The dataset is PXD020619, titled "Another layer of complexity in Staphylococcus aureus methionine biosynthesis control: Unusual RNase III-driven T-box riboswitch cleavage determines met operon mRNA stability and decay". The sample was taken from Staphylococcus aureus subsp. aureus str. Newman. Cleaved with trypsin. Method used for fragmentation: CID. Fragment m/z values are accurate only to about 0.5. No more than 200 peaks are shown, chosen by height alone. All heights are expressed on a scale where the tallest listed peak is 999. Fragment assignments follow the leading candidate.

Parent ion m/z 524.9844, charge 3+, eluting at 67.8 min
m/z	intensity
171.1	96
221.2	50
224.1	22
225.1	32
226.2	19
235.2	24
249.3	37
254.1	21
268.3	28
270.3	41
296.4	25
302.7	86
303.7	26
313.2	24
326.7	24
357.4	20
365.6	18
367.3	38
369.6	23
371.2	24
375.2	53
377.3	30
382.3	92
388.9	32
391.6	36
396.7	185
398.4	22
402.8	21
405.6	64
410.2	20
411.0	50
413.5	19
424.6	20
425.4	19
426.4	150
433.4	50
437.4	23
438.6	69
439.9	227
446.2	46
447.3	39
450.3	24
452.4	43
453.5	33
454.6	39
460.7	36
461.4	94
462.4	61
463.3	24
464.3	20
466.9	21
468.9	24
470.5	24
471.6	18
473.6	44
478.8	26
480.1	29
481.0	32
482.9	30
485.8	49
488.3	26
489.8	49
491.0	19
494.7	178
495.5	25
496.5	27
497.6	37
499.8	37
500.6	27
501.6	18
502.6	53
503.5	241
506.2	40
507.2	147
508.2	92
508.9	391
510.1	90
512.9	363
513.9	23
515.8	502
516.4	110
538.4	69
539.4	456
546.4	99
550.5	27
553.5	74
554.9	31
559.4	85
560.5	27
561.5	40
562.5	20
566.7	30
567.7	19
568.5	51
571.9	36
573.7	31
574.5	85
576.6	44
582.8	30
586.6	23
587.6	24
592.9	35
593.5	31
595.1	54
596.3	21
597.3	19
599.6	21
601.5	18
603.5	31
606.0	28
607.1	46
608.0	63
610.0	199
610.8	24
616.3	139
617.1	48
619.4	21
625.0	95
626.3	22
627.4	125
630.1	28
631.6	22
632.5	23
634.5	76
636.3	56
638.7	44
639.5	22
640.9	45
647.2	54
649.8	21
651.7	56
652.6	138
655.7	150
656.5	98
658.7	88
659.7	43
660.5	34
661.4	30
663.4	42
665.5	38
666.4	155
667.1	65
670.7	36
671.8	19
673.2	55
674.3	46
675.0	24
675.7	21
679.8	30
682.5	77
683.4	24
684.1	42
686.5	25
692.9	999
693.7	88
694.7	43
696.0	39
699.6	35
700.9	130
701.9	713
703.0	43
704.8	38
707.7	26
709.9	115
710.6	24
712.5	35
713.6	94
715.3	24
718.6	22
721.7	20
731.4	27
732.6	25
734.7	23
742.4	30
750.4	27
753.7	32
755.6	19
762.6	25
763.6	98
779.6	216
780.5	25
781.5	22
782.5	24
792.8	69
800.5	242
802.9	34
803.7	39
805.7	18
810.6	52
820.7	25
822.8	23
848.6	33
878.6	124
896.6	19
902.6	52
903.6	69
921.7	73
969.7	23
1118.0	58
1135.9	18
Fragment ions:
701.9,y13++
539.4,y5
508.9,b10-H2O++
426.4,y4
652.6,y6
627.4,y12-H2O++
709.9,b14++
763.6,b7
171.1,b2
625.0,b12++
461.4,b9++ or y9-H2O++
382.3,b7++
559.4,y11-H2O++
574.5,b11++
810.6,y8
Possible sequences:
  AVMK[Label:13C(6)15N(2)]PVEGTILTVAK[Label:13C(6)15N(2)] 0.99
Chemical formula: C58[13C]12H125N13[15N]4O20S | Theoretical neutral mass: 1571.9291 Da | Intensity explained: 21% | Cleavages seen: 7 of 14 | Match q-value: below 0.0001 | Species: Staphylococcus aureus